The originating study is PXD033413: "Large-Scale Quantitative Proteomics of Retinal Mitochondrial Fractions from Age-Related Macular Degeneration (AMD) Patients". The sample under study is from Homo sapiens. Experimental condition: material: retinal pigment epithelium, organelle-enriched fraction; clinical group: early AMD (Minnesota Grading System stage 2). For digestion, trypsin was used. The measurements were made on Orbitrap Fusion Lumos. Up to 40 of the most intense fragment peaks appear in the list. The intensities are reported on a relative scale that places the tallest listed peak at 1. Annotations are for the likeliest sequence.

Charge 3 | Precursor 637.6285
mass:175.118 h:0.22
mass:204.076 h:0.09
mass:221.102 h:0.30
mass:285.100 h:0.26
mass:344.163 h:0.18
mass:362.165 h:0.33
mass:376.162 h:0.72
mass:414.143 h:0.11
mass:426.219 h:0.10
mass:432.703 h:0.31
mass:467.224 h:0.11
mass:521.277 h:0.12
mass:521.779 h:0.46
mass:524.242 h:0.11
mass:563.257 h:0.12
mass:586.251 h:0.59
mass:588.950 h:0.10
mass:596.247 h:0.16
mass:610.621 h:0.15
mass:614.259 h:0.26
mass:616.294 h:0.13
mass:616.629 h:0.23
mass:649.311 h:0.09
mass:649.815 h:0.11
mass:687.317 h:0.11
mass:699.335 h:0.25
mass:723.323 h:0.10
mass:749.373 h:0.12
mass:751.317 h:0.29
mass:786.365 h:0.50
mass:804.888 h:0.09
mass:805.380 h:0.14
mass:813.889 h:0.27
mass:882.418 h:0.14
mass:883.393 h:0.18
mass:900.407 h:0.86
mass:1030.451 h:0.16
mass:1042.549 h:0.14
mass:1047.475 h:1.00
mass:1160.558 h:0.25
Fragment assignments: 175.118 [y1]; 221.102 [b2-64]; 285.100 [b2]; 376.162 [b6^2+]; 414.143 [b3]; 426.219 [y3]; 432.703 [b7^2+]; 467.224 [int(HESL)]; 524.242 [y8^2+]; 563.257 [b9^2+]; 586.251 [y4]; 596.247 [b5-18]; 614.259 [b5]; 616.294 [prec-64^3+]; 616.629 [prec-64^3+ isotope]; 649.311 [y10^2+]; 649.815 [y10^2+ isotope]; 687.317 [b6-64]; 699.335 [y5]; 723.323 [a6]; 749.373 [y12^2+]; 751.317 [b6]; 786.365 [y6]; 804.888 [y13-18^2+]; 805.380 [y13-17^2+]; 813.889 [y13^2+]; 882.418 [y14^2+]; 900.407 [y7]; 1030.451 [y8-17]; 1047.475 [y8]; 1160.558 [y9]
Peptide: M(ox)HESLHLFNSIC(cam)NHR
Confidence in the match: 0.99
Modifications: oxidation on M1 and carbamidomethylation on C12
Precursor error: -2.0 ppm
Share of listed intensity explained: 82%
Species: Homo sapiens
Precursor neutral mass: 1909.864 Da
Order taken from the database: S4-L5, N13-H14